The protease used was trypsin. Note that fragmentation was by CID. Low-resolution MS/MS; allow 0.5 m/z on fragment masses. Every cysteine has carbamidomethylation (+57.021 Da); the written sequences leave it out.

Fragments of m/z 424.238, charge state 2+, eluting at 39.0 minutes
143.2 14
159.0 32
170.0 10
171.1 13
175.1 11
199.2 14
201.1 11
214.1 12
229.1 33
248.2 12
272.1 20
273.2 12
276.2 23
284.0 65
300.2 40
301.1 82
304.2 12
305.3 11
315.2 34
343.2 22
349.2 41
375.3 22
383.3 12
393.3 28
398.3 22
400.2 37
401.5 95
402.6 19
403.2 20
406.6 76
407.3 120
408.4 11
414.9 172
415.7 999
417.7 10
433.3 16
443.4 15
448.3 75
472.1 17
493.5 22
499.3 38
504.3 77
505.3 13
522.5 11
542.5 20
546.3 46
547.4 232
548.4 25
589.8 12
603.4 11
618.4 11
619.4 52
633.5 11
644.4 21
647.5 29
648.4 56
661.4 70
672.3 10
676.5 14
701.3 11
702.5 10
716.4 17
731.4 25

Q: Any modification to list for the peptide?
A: Modifications to report: none.

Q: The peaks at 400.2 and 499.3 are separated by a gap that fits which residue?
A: gap=99.1; residue=valine (V); residue mass=99.1

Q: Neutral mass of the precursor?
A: It comes to 846.461 Da, via (m/z − 1.00728) × 2.

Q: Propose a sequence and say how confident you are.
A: WNVVTTK 99%

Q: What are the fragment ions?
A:
* 349.2 = y3
* 448.3 = y4
* 547.4 = y5
* 661.4 = y6
* 301.1 = b2
* 400.2 = b3
* 499.3 = b4
* 644.4 = y6-NH3
* 284.0 = b2-NH3
* 548.4 = y5 iso1

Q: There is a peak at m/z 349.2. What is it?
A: Peak m/z 349.2 -> y3: the last 3 residues (TTK), charge 1+.

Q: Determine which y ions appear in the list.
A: y3, y4, y5 and y6.

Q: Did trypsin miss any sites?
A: Zero.

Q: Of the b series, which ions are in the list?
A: b2, b3 and b4.